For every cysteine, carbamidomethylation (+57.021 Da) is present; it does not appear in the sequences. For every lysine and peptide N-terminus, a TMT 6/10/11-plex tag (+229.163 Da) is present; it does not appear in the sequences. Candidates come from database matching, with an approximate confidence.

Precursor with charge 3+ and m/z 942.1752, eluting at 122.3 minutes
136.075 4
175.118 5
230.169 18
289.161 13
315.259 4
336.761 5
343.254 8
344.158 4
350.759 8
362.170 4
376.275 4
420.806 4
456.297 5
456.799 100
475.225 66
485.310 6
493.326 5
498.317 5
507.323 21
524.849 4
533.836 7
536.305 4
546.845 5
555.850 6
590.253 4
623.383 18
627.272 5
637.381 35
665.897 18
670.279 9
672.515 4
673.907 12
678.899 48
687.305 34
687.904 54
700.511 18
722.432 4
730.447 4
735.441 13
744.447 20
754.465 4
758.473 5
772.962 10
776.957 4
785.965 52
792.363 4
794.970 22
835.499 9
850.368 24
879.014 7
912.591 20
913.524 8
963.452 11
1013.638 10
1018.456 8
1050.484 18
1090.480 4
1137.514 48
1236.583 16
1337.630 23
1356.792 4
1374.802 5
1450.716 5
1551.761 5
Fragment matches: 136.075 [immonium Y], 175.118 [y1], 230.169 [intact tag], 289.161 [y3], 315.259 [a1], 343.254 [b1], 344.158 [y7++], 350.759 [b2++], 362.170 [int TPY], 456.799 [b4++], 475.225 [y5], 498.317 [b5-H2O++], 507.323 [b5++], 546.845 [b6-H2O++], 555.850 [b6++], 590.253 [y6], 637.381 [b7++], 670.279 [y7-NH3], 672.515 [a2], 678.899 [b8-H2O++], 687.305 [y7], 687.904 [b8++], 700.511 [b2], 735.441 [b9-H2O++], 744.447 [b9++], 785.965 [b10-H2O++], 794.970 [b10++], 835.499 [b11-H2O++], 850.368 [y8], 879.014 [b12-H2O++], 912.591 [b4], 963.452 [y9], 1013.638 [b5], 1050.484 [y10], 1137.514 [y11], 1236.583 [y12], 1337.630 [y13], 1356.792 [b8-H2O], 1374.802 [b8], 1450.716 [y14], 1551.761 [y15]
Candidates: {"LKPDTPYTITVSSLYPDGEGGR": "confident"}
Formula: C121[13C]8H204N28[15N]2O40
Calculated mass: 2823.5060 Da
Explained intensity: 84%
Protein's organism: Felis catus
Order taken from the database: P3-D4, G18-E19

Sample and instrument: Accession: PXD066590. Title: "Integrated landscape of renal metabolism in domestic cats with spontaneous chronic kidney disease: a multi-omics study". The material is from Felis catus. The enzyme used for digestion was trypsin. Spectrometer: Orbitrap Fusion Lumos.